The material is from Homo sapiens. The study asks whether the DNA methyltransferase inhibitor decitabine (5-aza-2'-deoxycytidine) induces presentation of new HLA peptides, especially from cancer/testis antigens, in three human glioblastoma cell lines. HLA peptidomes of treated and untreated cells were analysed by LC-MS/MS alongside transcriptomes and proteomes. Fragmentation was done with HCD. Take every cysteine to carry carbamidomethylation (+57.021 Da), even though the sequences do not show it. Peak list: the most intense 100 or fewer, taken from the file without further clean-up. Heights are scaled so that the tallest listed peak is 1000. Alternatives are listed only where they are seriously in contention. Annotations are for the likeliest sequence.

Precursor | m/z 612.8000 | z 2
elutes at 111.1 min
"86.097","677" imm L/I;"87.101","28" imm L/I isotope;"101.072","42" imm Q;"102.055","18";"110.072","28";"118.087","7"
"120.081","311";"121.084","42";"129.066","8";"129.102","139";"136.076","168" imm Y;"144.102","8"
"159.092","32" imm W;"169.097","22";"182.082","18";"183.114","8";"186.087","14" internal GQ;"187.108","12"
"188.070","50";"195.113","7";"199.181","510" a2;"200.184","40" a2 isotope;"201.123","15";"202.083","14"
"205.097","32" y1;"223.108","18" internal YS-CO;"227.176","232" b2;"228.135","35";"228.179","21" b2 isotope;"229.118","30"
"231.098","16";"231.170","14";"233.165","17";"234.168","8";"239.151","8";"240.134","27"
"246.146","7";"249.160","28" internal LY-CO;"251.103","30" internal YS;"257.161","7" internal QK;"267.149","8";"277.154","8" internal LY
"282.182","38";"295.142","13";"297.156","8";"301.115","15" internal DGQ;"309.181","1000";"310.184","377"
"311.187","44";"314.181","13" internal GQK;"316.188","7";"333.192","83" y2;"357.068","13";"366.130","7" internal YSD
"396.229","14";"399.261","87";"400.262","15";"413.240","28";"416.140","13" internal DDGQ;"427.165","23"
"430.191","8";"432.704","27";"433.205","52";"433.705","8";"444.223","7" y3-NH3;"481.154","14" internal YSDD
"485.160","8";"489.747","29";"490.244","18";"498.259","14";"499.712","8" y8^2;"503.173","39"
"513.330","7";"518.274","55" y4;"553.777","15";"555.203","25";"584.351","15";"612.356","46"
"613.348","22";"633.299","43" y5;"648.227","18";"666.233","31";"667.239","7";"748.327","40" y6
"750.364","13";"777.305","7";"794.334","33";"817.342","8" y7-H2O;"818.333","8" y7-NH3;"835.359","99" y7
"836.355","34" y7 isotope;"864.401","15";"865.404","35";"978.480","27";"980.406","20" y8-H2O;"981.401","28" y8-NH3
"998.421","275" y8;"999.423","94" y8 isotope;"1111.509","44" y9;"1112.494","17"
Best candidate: ILYSDDGQKW
ID confidence: 99%
Modified residues: none
Molecular formula: C56H81N13O18
Calculated mass: 1223.5823 Da
Mass error: +2.6 ppm
Bonds covered: 8 of 9
Protein match: Discoidin, CUB and LCCL domain-containing protein 2 (DCBLD2, Q96PD2)
Location: 383-392
Species: Homo sapiens
Order taken from the database: G7-Q8